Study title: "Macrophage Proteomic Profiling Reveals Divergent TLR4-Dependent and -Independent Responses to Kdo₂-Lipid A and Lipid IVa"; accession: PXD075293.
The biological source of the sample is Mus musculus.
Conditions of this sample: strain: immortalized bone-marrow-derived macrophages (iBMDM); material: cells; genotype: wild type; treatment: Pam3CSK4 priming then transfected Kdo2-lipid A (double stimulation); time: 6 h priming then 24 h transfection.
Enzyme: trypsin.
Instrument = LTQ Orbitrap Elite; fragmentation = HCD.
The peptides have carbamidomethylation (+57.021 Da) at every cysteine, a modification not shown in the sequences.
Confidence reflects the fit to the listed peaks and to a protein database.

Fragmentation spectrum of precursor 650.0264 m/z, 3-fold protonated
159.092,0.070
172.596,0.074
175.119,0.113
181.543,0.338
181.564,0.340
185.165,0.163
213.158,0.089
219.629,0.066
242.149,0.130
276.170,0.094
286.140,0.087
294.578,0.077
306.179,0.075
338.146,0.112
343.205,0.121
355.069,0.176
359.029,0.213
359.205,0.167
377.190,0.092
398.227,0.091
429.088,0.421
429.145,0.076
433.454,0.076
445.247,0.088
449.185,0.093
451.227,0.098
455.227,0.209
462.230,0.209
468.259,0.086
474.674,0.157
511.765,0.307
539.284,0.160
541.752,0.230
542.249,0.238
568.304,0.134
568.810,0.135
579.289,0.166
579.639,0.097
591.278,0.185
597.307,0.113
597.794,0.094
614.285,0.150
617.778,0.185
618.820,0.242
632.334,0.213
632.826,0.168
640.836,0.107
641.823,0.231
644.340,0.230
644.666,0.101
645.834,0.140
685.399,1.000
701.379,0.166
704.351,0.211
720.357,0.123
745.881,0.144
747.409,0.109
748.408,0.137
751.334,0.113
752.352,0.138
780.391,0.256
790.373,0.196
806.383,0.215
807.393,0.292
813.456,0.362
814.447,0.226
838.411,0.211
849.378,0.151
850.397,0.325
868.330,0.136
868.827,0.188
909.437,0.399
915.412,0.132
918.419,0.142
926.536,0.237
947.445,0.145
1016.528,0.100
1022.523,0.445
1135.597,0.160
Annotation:
* 175.119 = y1+
* 343.205 = y6++
* 398.227 = y7-H2O++
* 455.227 = b9++
* 511.765 = b10++
* 568.304 = b11++
* 568.810 = b11++ iso1
* 632.334 = b12++
* 644.340 = p-NH3+++
* 685.399 = y6+
* 813.456 = y7+
* 909.437 = b9+
* 926.536 = y8+
* 1022.523 = b10+
* 1135.597 = b11+
Sequence: ARTEPPAEGLLQPVNLSR
Match confidence: 90%
Modifications: none
Chemical formula: C84H142N26O27
Calculated monoisotopic mass: 1947.0538 Da
Precursor mass error: +1.8 ppm
Explained intensity: 29%
Cleavages seen: 5 of 17
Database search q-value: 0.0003
Neutral mass: 1947.057 Da
Order not shown by the fragments: A1-G9, P13-S17